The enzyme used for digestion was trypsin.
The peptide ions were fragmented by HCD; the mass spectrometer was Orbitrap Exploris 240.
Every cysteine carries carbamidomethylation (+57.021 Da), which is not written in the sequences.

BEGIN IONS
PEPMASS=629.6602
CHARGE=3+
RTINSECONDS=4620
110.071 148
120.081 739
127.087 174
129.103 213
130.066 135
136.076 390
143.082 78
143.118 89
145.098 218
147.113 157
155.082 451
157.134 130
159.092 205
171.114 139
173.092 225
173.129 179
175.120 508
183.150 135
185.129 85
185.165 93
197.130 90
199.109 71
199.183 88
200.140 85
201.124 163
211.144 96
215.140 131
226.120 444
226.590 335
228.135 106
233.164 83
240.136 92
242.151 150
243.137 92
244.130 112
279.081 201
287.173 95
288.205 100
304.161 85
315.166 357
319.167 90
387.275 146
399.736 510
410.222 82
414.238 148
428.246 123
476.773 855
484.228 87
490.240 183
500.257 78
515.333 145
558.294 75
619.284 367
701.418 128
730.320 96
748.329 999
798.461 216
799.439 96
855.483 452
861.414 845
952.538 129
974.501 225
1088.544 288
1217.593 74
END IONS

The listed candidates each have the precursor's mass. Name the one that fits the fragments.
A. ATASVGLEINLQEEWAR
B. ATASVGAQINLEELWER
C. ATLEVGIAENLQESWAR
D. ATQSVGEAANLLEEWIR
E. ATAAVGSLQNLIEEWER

It is E, ATAAVGSLQNLIEEWER. Matched b and y ions: 3 for A, 10 for B, 2 for C, 3 for D and 14 for E.

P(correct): 99%
Labelled peaks: 143.082 = int(AA) | 143.118 = int(AV-CO) | 145.098 = a(2) | 155.082 = b(2)-H2O | 159.092 = W immonium | 171.114 = int(AV) | 173.092 = b(2) | 173.129 = int(SL-CO) | 175.120 = y(1) | 200.140 = int(NL-CO) | 201.124 = int(SL) | 215.140 = int(IE-CO) | 226.120 = b(3)-H2O | 228.135 = int(NL) | 242.151 = int(LQ) | 243.137 = int(IE) | 244.130 = b(3) | 287.173 = a(4) | 304.161 = y(2) | 315.166 = b(4) | 414.238 = b(5) | 490.240 = y(3) | 558.294 = b(7) | 619.284 = y(4) | 730.320 = y(5)-H2O | 748.329 = y(5) | 799.439 = b(9) | 861.414 = y(6) | 974.501 = y(7) | 1088.544 = y(8)